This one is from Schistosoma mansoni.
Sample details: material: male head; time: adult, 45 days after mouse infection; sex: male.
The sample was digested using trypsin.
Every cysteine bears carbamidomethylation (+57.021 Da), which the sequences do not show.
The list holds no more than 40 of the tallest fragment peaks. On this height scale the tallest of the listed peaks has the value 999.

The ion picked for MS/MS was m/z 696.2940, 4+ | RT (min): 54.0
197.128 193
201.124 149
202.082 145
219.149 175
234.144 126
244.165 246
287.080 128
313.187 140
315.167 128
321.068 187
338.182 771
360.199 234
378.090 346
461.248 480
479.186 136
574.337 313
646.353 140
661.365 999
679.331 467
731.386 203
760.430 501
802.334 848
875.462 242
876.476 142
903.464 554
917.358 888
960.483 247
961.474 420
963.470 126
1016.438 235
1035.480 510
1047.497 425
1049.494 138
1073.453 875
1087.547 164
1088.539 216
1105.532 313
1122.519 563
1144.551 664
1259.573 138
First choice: [+42.0106]-M[+15.9949]EQEHHTGHFACHSCDVSLTGQR - 90%
Modifications: acetylation on the N-terminus and oxidation on M1; Theoretical neutral mass: 2781.1442 Da; Mass error: +1.0 ppm; Bond coverage: 9 of 22; Measured neutral mass: 2781.147 Da; Stretches of unproven order: M1-C12, G21-R23
Explained peaks: 661.365 -> y6, 1122.519 -> y10, 1035.480 -> y9, 760.430 -> y7, 461.248 -> y4, 574.337 -> y5, 875.462 -> y8, 360.199 -> y3, 1259.573 -> y11